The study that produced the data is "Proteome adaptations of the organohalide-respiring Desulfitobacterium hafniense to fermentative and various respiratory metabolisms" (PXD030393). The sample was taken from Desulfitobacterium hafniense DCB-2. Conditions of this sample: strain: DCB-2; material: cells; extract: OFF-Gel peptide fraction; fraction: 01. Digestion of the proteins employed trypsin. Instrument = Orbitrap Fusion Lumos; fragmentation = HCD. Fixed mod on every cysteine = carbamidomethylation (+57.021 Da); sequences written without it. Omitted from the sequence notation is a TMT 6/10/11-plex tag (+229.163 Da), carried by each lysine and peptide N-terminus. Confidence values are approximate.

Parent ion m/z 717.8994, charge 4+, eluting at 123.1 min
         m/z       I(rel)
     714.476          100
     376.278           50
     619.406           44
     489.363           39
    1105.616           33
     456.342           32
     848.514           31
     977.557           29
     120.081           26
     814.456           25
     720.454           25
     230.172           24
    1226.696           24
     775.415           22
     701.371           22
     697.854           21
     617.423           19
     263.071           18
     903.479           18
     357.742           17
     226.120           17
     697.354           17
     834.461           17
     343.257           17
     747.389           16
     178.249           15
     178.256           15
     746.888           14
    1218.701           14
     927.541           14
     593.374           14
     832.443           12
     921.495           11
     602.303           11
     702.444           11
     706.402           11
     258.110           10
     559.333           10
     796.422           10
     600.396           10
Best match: LLYTQEQLFEEGVM(+15.99)DLPQIK
Reliability: 0.99
Close rivals: none
Modified residues: oxidation on M14
Calculated mass: 2867.5396 Da
Intensity explained: 64%
Bond coverage: 12 of 19
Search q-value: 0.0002
Precursor neutral mass: 2867.568 Da
Peak identities:
  120.081 immonium F
  226.120 internal-PQ
  230.172 cleaved tag
  258.110 internal-QE
  263.071 internal-M(+15.99)D
  343.257 b1+
  357.742 y4++
  376.278 y1+
  456.342 b2+
  489.363 y2+
  600.396 y3-NH3+
  617.423 y3+
  619.406 b3+
  702.444 b4-H2O+
  714.476 y4+
  720.454 b4+
  848.514 b5+
  977.557 b6+
  1105.616 b7+
  1218.701 b8+